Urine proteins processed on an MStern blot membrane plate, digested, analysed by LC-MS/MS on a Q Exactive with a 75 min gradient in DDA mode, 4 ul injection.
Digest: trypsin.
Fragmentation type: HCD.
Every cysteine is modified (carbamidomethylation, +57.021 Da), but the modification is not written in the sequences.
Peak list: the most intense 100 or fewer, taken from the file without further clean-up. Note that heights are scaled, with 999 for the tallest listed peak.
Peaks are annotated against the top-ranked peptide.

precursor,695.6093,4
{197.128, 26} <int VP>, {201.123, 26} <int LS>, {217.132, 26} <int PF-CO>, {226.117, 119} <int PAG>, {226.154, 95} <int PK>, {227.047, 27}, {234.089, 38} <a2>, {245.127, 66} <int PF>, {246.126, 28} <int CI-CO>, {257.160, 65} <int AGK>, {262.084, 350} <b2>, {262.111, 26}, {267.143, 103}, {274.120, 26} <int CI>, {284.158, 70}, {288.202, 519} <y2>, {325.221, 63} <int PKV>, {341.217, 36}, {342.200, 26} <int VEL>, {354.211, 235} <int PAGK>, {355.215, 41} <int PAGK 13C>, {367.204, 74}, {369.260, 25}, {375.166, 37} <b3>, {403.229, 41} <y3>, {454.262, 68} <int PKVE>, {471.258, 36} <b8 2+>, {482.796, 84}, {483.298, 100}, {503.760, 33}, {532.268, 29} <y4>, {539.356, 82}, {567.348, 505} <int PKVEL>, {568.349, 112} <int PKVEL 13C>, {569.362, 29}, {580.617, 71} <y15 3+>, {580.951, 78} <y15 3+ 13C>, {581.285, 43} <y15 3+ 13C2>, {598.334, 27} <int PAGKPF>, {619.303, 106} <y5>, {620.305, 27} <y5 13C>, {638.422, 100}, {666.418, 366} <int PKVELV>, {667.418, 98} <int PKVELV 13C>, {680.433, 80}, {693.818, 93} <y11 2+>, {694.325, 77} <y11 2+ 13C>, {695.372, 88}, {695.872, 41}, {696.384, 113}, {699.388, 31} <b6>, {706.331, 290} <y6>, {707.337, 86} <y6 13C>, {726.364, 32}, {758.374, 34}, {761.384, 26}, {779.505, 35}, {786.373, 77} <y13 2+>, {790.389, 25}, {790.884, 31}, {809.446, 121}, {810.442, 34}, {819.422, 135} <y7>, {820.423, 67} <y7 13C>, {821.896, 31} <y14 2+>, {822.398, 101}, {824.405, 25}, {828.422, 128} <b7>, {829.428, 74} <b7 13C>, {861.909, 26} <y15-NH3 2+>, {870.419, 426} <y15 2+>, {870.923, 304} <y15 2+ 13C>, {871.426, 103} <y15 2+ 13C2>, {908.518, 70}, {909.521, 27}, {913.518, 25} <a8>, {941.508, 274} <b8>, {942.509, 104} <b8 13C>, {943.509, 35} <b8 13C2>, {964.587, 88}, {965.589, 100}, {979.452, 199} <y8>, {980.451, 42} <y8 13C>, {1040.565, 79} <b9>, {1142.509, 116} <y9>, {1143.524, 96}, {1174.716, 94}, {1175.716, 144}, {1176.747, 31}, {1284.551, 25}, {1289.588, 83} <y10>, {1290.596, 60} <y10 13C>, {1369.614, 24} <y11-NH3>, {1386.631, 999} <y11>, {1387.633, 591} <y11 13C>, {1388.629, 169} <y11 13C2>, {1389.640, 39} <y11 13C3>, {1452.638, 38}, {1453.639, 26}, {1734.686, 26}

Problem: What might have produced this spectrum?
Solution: TCIPKVELVPAGKPFYCLSSEDLR
Assignment confidence: very strong, 99%

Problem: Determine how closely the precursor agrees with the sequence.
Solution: The mass error is -0.1 ppm, as the calculated m/z is 695.6094.

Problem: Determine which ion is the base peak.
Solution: The identity of the m/z 1386.631 peak is y11: the last 11 residues (PFYCLSSEDLR), charge 1+.

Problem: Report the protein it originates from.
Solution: Activin receptor type-1B (ACVR1B, P36896), residues 68 to 91.